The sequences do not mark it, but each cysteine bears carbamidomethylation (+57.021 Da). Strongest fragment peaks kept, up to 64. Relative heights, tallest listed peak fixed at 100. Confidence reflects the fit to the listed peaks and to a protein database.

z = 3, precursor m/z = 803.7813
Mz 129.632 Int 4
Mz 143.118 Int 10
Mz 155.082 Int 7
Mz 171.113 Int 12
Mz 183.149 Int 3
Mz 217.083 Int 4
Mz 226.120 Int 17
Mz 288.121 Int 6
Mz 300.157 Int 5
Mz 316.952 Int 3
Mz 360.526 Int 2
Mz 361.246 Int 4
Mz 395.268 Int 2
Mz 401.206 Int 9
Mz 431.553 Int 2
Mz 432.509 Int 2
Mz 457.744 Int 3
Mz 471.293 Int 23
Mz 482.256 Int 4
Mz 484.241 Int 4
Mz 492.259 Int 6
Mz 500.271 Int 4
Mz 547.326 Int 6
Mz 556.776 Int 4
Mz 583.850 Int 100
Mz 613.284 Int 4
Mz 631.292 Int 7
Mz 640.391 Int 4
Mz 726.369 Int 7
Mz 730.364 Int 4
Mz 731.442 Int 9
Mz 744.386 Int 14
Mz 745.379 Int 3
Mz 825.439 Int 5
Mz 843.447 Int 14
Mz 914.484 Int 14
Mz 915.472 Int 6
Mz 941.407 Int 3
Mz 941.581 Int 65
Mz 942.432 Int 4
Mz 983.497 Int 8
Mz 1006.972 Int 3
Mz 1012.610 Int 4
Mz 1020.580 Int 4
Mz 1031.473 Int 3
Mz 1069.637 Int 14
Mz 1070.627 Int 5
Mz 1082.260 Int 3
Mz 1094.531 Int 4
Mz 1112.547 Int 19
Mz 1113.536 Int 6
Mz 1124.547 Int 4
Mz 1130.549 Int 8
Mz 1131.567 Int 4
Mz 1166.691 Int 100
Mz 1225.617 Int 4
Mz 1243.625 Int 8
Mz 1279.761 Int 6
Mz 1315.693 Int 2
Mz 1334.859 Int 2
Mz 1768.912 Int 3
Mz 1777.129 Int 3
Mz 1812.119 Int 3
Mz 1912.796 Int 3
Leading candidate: GLETTEIVASELPGAPIAIWTLK
Reliability: very high
Runners-up: none found
Modified residues: none | Chemical formula: C111H181N25O34 | Explained intensity: 82% | Bonds covered: 15 of 22 | From protein: Pre-mRNA-splicing factor prp12 (prp12, Q9UTT2) | Species: Schizosaccharomyces pombe
Assigned peaks: {"143.118": "a2", "155.082": "internal PG", "171.113": "b2", "217.083": "internal SE", "226.120": "internal PGA", "288.121": "internal ASE", "300.157": "b3", "361.246": "y3", "401.206": "b4", "471.293": "y8²⁺", "484.241": "b5-H2O", "547.326": "y4", "583.850": "y11²⁺", "613.284": "b6-H2O", "631.292": "b6", "640.391": "y12²⁺", "726.369": "b7-H2O", "731.442": "y6", "744.386": "b7", "825.439": "b8-H2O", "843.447": "b8", "914.484": "b9", "941.581": "y8", "983.497": "b10-H2O", "1012.610": "y9", "1069.637": "y10", "1112.547": "b11-H2O", "1130.549": "b11", "1166.691": "y11", "1225.617": "b12-H2O", "1243.625": "b12", "1279.761": "y12"}

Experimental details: Species sampled: Schizosaccharomyces pombe. The study asks which proteins associate with the essential fission yeast G-patch protein Cwf28, to place it within the spliceosome. Native Cwf28-containing complexes were isolated by tandem affinity purification from a TAP-tagged strain and identified by LC-MS/MS. Two biological replicates were each measured in technical duplicate, with no control pulldown. Conditions of this sample: strain: h- cwf28-TAP::KanMX4; genotype: Cwf28 C-terminally TAP-tagged; material: tandem affinity purification eluate from cells; treatment: bait: Cwf28-TAP; medium: YE + 5S, 32 °C; extract: tandem affinity purification, tryptic digest. Digestion: trypsin. Setup: LTQ Orbitrap Elite, HCD.